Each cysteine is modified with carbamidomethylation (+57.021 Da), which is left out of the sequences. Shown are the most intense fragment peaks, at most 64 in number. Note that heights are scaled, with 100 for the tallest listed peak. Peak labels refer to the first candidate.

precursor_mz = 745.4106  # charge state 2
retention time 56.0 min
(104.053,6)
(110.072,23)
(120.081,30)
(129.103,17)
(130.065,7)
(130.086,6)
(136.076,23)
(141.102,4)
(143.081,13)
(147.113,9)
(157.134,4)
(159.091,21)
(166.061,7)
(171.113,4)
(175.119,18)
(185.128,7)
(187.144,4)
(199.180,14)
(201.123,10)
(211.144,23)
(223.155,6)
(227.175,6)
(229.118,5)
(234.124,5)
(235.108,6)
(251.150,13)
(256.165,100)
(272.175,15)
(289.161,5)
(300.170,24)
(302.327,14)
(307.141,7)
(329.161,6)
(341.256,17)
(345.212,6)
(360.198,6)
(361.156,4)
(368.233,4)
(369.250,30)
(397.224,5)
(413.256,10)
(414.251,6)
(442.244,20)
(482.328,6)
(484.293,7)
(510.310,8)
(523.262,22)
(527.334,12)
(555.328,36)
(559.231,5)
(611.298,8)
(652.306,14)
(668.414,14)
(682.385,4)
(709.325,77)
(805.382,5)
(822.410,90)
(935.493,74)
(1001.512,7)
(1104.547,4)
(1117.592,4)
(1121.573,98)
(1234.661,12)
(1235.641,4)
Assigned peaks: 175.119 y1; 289.161 y2; 360.198 y3; 523.262 y4; 652.306 y5; 709.325 y6; 822.410 y7; 935.493 y8; 1121.573 y9; 1234.661 y10; 143.081 b2; 256.165 b3; 369.250 b4; 555.328 b5; 668.414 b6; 805.382 y7-NH3; 1104.547 y9-NH3; 341.256 a4; 527.334 a5; 157.134 int. AL-CO; 171.113 int. IG; 185.128 int. AL; 199.180 int. LI-CO; 227.175 int. LI; 235.108 int. YA; 272.175 int. IW-CO; 300.170 int. IW; 413.256 int. LIW; 484.293 int. ALIW; 136.076 immonium Y; 159.091 immonium W
Best candidate: AALIWIIGEYANR
Estimated probability: 99%
PTMs: none; Matched intensity: 73%; Protein: Beta adaptin (QR46_1580, A0A132NWF1); Protein positions: 486-498

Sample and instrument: Sample: Giardia duodenalis assemblage B. Conditions of this sample: strain: WBC6; material: trophozoites; genotype: wild type (untransfected); medium: modified TYI-S-33. Protein cleavage by trypsin. Measured on Q Exactive HF (HCD).